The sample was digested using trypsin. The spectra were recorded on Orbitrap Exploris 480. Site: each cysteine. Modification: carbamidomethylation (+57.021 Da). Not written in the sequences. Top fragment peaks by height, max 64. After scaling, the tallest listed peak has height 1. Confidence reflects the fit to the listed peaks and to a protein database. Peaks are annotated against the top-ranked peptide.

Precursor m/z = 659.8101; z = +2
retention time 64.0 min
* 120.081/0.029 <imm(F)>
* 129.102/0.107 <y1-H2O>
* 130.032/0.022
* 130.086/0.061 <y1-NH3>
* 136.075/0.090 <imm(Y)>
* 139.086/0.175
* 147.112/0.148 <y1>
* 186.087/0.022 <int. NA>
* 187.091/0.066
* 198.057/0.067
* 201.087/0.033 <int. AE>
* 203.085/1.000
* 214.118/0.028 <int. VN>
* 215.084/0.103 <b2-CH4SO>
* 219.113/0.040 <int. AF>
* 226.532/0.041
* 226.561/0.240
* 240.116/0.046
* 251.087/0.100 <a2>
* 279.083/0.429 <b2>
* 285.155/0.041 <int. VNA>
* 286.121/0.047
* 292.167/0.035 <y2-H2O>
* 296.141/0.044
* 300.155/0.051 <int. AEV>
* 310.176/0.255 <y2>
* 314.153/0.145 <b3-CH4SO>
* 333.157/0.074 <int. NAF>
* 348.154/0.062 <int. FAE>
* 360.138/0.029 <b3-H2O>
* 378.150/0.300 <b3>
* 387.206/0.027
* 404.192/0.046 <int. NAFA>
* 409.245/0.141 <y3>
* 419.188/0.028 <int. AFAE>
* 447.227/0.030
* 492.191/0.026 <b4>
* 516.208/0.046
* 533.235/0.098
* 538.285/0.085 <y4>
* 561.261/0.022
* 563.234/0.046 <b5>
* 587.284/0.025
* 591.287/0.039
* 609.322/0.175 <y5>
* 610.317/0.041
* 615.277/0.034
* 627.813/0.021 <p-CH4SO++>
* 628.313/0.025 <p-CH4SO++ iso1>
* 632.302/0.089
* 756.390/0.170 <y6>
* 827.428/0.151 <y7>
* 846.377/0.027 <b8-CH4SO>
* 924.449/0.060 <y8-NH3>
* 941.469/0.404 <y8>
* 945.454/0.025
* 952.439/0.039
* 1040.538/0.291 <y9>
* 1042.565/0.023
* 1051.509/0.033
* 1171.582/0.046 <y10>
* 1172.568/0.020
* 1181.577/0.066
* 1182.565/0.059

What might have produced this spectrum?
M(ox)MVNAFAEVYK (fairly high)

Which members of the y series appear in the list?
y1, y2, y3, y4, y5, y6, y7, y8, y9 and y10.

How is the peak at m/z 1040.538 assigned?
The peak at m/z 1040.538 is assigned to y9, which represents the last 9 residues (VNAFAEVYK), charge 1+.

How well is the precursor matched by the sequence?
From the calculated m/z, 659.8121, an error of -3.1 ppm follows.

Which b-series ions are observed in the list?
b2, b3, b4 and b5.